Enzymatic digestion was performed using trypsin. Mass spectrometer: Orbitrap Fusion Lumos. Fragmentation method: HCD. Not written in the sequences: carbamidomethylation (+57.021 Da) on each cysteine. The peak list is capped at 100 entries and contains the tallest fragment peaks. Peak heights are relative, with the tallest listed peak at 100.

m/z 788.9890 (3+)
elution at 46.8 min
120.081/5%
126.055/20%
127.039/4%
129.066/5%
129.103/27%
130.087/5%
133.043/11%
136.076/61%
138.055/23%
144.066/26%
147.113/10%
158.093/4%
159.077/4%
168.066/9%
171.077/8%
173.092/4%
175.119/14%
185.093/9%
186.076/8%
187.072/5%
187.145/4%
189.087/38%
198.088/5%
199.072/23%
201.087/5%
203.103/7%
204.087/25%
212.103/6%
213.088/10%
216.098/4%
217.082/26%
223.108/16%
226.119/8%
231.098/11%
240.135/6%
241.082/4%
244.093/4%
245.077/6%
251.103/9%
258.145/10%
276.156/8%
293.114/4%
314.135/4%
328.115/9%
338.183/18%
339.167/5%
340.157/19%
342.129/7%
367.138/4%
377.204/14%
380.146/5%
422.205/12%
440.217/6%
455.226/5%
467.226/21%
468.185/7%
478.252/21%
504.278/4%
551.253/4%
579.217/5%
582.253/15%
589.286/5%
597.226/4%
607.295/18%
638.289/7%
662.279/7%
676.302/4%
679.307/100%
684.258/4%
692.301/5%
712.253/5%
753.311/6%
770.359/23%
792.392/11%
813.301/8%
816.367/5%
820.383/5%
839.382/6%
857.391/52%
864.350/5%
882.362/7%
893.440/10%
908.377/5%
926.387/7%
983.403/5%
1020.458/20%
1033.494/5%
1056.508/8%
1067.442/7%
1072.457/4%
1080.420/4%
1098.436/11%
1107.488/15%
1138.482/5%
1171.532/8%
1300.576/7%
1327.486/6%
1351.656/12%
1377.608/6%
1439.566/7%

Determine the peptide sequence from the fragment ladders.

The precursor at m/z 788.9890, charge 3+, has a neutral mass of 2363.945 Da.

The y-ion series, read from the C-terminus, with a start of 19.018 (water plus a proton):
y1 147.113: +128.095 = K
y2 276.156: +129.043 = E
y3 377.204: +101.048 = T
y4 478.252: +101.048 = T
y5 607.295: +129.043 = E
y6 770.359: +163.064 = Y
y7 857.391: +87.032 = S
y8 1020.458: +163.067 = Y
y9 1107.488: +87.030 = S
y ion 1439.566: +332.078 = a gap of unknown composition
From the last y ion to the intact peptide (MH+): 925.39 = a gap of unknown composition

Stepping through the b ions from the N-terminus, beginning from a proton (1.007):
b2 217.082: +216.075 = a gap (could be D + T, or E + S, in either order)
b ion 712.253: +495.171 = a gap of unknown composition
b ion 813.301: +101.048 = T
b ion 926.387: +113.086 = L/I
b ion 983.403: +57.016 = G
b ion 1098.436: +115.033 = D

b 1098.436 plus y 1107.488 differs from the neutral mass plus two protons by 160.04 = C(+57.02)

Putting the steps together: [gap 216.075][gap 495.171]TLGDCSYSYETTEK. This is not a full sequence. Any L could be I.

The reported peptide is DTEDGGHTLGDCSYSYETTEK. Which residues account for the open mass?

DT weighs 216.075, for the gap of 216.075.
EDGGH weighs 495.171, for the gap of 495.171.
Its calculated mass is 2363.934 Da, and the precursor gives 2363.945.

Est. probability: 99%
Marked peaks: y1-H2O (129.103), y1-NH3 (130.087), imm(C(cam)) (133.043), imm(Y) (136.076), y1 (147.113), a2 (189.087), b2-H2O (199.072), b2 (217.082), y2-H2O (258.145), y2 (276.156), b3-H2O (328.115), internal DGGH (367.138), y3 (377.204), internal SYE (380.146), y4 (478.252), y5-H2O (589.286), y5 (607.295), a7 (684.258), b7 (712.253), y6 (770.359), b8 (813.301), y7-H2O (839.382), y7 (857.391), b9-H2O (908.377), b9 (926.387), b10 (983.403), y8 (1020.458), b11-H2O (1080.420), b11 (1098.436), y9 (1107.488), b13-H2O (1327.486), y12 (1439.566)